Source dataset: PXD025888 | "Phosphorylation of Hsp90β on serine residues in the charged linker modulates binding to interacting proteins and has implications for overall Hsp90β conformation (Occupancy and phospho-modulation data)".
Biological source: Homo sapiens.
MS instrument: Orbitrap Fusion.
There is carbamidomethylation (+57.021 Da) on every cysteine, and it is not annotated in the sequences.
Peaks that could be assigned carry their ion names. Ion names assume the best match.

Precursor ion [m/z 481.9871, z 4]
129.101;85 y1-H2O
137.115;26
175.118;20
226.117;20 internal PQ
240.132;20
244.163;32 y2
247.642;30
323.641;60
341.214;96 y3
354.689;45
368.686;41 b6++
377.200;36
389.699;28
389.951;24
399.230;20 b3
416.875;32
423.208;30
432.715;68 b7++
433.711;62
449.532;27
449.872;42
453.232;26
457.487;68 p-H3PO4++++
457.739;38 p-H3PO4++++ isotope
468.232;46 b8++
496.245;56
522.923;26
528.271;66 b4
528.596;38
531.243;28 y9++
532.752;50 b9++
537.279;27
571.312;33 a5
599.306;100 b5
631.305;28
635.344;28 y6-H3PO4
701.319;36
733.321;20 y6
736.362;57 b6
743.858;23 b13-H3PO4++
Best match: RLEEAHQAEKPQS(ph)PPK [0.99]
Formula: C79H130N25O29P; Theoretical neutral mass: 1923.9204 Da; Precursor mass error: -0.6 ppm; Bond coverage: 10 of 15; Protein match: Protein Jumonji (JARID2, Q92833); Location: 443-458; Taxon: Homo sapiens; Neutral mass: 1923.919 Da; Order not fixed by the main ion series: R1-E3, P11-S13, P15-K16